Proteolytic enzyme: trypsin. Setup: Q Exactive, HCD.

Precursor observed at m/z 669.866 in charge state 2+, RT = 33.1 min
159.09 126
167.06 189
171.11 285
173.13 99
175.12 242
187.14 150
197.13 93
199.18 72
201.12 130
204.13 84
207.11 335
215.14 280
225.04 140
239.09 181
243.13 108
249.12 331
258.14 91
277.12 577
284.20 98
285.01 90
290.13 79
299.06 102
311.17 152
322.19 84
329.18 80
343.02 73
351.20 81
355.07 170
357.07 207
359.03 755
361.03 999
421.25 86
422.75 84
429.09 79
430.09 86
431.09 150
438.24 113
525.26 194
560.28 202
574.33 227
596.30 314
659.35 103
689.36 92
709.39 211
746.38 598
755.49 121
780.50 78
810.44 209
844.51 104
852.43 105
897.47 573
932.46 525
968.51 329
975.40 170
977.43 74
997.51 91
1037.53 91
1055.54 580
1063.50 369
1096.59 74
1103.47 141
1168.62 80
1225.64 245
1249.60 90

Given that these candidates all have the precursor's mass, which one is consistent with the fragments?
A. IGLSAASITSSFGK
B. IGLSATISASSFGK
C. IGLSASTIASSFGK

Candidate C, IGLSASTIASSFGK.

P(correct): 99%
Peak assignments: 171.11 = b2, 204.13 = y2, 258.14 = int GLS, 284.20 = b3, 329.18 = int GLSA, 351.20 = y3, 438.24 = y4, 525.26 = y5, 596.30 = y6, 709.39 = y7, 810.44 = y8, 897.47 = y9, 968.51 = y10, 1037.53 = y11-H2O, 1055.54 = y11, 1168.62 = y12, 1225.64 = y13
Probable co-eluting peptide: FEMWGDGLQTR, 2+, precursor 670.31. Ions: 175.12 = y1, 277.12 = b2, 574.33 = y5, 689.36 = y6, 746.38 = y7, 932.46 = y8, 1063.50 = y9